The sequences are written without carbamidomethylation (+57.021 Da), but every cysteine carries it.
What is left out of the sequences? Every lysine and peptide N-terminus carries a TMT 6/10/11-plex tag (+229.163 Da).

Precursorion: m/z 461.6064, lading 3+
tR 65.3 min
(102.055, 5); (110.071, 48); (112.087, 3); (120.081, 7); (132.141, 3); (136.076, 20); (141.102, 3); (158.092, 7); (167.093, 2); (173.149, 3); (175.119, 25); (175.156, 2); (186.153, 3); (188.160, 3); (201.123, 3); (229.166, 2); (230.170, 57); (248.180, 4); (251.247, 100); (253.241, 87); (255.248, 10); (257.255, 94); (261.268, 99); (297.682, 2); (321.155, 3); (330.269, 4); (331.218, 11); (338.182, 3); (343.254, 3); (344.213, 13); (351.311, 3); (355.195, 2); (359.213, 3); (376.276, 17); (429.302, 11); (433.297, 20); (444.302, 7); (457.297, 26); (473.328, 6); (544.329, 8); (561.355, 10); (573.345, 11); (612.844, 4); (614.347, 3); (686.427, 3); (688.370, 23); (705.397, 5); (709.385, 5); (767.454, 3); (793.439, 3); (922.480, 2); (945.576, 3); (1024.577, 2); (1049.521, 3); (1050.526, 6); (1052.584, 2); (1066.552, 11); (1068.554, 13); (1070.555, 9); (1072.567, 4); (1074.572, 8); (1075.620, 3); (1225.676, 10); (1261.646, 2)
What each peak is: y1 175.119, y2 338.182, y6 1052.584, b1 331.218, b2 444.302, b3 573.345, b4 688.370, y1-NH3 158.092, y2-NH3 321.155, y4-NH3 793.439, y5-NH3 922.480, immonium E 102.055, immonium R-NH3 112.087, immonium Y 136.076, cleaved tag 230.170
Putative peptide: TLEDKYR
ID confidence: 0.90
Lower-ranked matches: none found
PTMs: only the fixed ones
Monoisotopic mass: 1381.7971 Da
Error: +0.2 ppm
Share of listed intensity explained: 21%
Bond coverage: 6 of 6
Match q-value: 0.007
Order not shown by the fragments: none

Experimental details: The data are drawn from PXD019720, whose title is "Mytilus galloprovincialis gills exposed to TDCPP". The sample was prepared from Mytilus galloprovincialis. Sample details: run type: fraction series; material: gills; mixed conditions: control, solvent control (acetone) and TDCPP 10 µg/L at 7 and 28 days; extract: high pH reversed-phase peptide fraction; fraction: fraction 5. Proteins were subjected to digestion with trypsin. The measurements were made on LTQ Orbitrap Elite.